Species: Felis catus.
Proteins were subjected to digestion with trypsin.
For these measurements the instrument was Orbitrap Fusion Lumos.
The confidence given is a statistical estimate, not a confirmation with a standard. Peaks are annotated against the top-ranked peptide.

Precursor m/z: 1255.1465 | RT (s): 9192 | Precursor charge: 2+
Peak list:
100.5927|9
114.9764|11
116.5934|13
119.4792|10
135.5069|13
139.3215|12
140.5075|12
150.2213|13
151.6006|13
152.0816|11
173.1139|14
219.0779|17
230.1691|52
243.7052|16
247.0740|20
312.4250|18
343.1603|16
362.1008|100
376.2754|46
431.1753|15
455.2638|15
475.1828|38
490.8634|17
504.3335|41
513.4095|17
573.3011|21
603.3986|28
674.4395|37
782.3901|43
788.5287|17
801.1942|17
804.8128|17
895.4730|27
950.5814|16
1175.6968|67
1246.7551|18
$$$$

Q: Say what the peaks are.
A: y1+ +K(tmt) = 376.2754, y2+ +Q = 504.3335, y3+ +V = 603.3986, y4+ +A = 674.4395, y6+ +YL = 950.5814, y8+ +PQ = 1175.6968, b2+ +DM = 247.0740, b3+ +D = 362.1008, b4+ +L = 475.1828, a2+ = 219.0779, internal EVN = 343.1603, internal PQYLA = 573.3011, whole tag = 230.1691

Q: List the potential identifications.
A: DMDLVEVNEAFAPQYLAVQK(tmt)
Probability: 99%
Close rivals: none